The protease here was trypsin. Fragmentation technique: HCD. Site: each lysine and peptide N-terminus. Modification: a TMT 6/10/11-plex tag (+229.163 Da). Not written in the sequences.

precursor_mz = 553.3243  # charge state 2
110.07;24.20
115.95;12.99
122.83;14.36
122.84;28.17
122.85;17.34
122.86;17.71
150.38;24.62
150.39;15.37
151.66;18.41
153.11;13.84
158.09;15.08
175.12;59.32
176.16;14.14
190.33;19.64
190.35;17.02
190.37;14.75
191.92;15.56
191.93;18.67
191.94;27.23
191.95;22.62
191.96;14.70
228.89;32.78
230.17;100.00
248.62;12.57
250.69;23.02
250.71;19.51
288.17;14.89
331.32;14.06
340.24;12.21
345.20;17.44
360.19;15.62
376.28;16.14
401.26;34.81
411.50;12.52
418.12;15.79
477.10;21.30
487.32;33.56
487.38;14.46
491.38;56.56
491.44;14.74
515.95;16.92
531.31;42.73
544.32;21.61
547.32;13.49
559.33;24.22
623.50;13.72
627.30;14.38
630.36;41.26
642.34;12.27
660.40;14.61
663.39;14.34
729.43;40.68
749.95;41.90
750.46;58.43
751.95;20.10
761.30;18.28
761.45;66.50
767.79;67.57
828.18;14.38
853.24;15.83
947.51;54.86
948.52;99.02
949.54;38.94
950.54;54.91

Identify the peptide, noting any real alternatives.
- DTLAVTTR (99%)

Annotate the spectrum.
y1+ +R (175.12), y5+ (547.32), y6+ +L (660.40), y7+ +T (761.45), b1+ +D (345.20), b3+ +TL (559.33), b4+ +A (630.36), b5+ +V (729.43), y1-NH3+ (158.09), y3-NH3+ (360.19), precursor-H2O++ (544.32), tag ion (230.17)

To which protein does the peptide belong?
YigZ family protein (CYJ91_04735, A0AAP8J3G6), residues 93 to 100 (other genes whose proteins hold it: 5).

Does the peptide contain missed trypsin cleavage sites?
Zero.

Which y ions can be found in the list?
y1, y5, y6 and y7.

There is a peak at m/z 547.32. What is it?
The identity of the m/z 547.32 peak is y5+: the last 5 residues (AVTTR), charge 1+.